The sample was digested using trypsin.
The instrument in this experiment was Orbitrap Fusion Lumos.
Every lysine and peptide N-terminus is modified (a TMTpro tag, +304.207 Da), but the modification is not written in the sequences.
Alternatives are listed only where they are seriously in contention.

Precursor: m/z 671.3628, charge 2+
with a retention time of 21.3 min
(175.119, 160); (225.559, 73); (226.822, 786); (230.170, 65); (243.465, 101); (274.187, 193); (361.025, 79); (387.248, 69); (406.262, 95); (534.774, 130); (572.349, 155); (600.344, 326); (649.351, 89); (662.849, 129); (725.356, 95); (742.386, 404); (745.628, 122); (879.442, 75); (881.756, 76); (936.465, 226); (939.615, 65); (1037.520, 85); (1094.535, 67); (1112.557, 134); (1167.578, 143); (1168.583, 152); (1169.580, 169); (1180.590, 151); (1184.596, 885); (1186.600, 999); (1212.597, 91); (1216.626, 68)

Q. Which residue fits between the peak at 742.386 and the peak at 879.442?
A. The gap amounts to 137.056; the matching residue is histidine (H) at residue mass 137.059.

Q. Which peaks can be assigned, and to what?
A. y1 (175.12) | y2 (274.19) | y6 (742.39) | y7 (879.44) | y8 (936.47) | b1 (406.26) | b3 (600.34) | b7^2+ (534.77) | y6-NH3 (725.36) | a3 (572.35) | precursor-NH3^2+ (662.85)

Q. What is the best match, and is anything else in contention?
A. TGHPQNEVR (confidence 99%)